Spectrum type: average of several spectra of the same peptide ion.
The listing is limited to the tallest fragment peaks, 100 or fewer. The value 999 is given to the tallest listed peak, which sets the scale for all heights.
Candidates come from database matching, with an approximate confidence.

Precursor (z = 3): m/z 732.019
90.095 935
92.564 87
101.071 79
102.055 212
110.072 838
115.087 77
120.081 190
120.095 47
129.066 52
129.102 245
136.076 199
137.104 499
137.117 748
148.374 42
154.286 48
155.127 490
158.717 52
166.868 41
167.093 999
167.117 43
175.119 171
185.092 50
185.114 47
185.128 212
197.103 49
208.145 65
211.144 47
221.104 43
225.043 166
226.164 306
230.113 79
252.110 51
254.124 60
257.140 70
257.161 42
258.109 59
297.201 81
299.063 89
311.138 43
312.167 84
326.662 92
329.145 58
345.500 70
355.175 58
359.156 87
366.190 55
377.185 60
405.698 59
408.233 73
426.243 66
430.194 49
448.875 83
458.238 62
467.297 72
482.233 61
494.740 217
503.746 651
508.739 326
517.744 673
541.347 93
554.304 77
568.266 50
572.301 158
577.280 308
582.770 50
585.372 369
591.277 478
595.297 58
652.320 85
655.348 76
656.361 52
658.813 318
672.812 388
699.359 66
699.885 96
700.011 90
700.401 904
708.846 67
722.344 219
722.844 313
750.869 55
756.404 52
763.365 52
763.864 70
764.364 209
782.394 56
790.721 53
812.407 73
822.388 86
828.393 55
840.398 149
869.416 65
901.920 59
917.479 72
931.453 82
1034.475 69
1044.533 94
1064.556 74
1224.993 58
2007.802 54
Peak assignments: b2+ 377.185, b5+ 699.359, y1-H2O+ 129.102, b7-NH3+ 840.398, Imm-Q 101.071, Imm-E 102.055, Imm-H 110.072, Imm-F 120.081, Imm-Y 136.076
Best candidate: R[Carbamidomethyl]YGAH[Carbamidomethyl]GTSH[Carbamidomethyl]FYVTQEAAK
Probability correct: 0.25
Alternative assignments: R[Carbamidomethyl]YGAHGTSH[Carbamidomethyl]FYVTQE[Carbamidomethyl]AAK [0.20]; VTGFM[Oxidation]DAETFSAHLRDRQP [0.10]; R[Carbamidomethyl]YGAH[Carbamidomethyl]GTSHFYVTQE[Carbamidomethyl]AAK [0.05]; anything else [0.40]

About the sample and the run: Sample source (organism): Escherichia coli. Fragmentation technique: HCD.